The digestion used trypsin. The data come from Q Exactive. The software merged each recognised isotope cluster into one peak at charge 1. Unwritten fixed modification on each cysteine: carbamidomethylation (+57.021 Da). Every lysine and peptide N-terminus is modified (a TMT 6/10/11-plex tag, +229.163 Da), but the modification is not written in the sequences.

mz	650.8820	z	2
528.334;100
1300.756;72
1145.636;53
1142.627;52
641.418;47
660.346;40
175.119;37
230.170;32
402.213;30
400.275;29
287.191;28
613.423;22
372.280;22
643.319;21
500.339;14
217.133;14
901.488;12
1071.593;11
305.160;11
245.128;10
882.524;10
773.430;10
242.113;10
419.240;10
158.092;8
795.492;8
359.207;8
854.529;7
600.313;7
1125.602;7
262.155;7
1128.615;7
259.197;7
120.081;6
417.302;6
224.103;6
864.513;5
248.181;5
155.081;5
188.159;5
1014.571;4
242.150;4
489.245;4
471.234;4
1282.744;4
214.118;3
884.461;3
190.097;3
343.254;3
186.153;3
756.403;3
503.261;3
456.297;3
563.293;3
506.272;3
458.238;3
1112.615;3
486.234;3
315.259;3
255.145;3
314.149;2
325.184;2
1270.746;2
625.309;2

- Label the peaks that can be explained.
  175.119 y1+
419.240 y3+
506.272 y4+
563.293 y5+
660.346 y6+
773.430 y7+
901.488 y8+
1014.571 y9+
287.191 b1+
400.275 b2+
528.334 b3+
641.418 b4+
795.492 b6+
882.524 b7+
158.092 y1-NH3+
305.160 y2-NH3+
402.213 y3-NH3+
489.245 y4-NH3+
643.319 y6-NH3+
756.403 y7-NH3+
884.461 y8-NH3+
864.513 b7-H2O+
259.197 a1+
372.280 a2+
500.339 a3+
613.423 a4+
854.529 a7+
1300.756 precursor+
155.081 internal PG
217.133 internal PF-CO
224.103 internal PGS-H2O
242.113 internal PGS
242.150 internal IQ
245.128 internal PF
486.234 internal PGSPF
120.081 Imm-F
230.170 intact tag

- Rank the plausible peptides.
  GIQIPGSPFR
Estimated confidence: 99%